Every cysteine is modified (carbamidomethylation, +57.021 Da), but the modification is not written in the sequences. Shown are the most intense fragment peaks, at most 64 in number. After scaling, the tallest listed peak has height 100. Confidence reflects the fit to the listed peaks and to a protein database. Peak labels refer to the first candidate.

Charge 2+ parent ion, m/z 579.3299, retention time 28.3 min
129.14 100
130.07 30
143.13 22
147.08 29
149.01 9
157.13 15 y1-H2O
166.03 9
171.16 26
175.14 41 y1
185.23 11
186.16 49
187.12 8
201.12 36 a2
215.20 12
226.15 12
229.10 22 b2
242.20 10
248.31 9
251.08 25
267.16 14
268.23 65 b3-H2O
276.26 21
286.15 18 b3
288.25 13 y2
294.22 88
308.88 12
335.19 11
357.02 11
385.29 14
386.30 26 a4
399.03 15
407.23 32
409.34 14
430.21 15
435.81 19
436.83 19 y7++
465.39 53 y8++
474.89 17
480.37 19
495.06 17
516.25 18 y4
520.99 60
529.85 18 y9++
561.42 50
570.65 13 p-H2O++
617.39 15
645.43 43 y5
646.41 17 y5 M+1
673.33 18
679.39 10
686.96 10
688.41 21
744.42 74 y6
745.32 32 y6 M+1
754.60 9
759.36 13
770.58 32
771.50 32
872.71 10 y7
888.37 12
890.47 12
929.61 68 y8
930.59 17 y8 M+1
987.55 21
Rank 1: VEGKVEEVLR
Certainty: 99%
Elemental formula: C50H88N14O17; Calculated monoisotopic mass: 1156.6452 Da; Precursor error: +0.1 ppm; Matched intensity: 38%; Backbone bonds with an ion: 8 of 9; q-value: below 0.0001; From protein: Uncharacterized protein (MSMEI_1224, I7F7Y9); Protein positions: 170-179; Species: Mycolicibacterium smegmatis; Order not fixed by the main ion series: E7-V8

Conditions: Species: Mycolicibacterium smegmatis. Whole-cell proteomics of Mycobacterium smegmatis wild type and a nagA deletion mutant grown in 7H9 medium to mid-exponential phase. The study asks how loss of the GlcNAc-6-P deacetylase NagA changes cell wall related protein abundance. Recorded for this sample: material: whole cells; medium: Middlebrook 7H9; time: mid-exponential phase (OD600 0.8); genotype: wild type. Protein cleavage by trypsin. MS/MS acquired on Orbitrap Fusion. Expect fragment mass errors of up to 0.5 m/z.